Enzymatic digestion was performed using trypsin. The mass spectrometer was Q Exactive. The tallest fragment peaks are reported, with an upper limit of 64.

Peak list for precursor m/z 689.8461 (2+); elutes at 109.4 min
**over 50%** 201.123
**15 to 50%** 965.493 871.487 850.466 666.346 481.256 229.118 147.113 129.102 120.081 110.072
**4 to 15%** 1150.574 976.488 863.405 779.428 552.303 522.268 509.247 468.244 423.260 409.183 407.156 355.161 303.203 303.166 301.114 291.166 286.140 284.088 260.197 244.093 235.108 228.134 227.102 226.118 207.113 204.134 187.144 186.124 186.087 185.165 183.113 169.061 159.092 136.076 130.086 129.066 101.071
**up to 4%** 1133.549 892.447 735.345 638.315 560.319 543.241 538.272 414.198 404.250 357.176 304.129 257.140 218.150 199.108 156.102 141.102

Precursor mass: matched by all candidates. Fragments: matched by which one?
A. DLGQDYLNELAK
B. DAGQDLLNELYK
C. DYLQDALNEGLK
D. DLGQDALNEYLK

(D)
Matches among the b and y ions: 8 for A, 6 for B, 2 for C and 12 for D.

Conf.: 99%
Interpreted peaks: 201.12: a2; 229.12: b2; 965.49: y8; 147.11: y1; 129.10: y1-H2O; 850.47: y7; 666.35: y5; 779.43: y6; 130.09: y1-NH3; 136.08: Imm-Y; 1150.57: y10; 423.26: y3; 244.09: int QD; 186.09: int GQ; 101.07: Imm-Q; 260.20: y2; 407.16: int NEY; 301.11: int GQD; 552.30: y4; 228.13: int LN; 286.14: b3; 357.18: int LNE; 538.27: y9-H2O^2; 414.20: b4; 1133.55: y10-NH3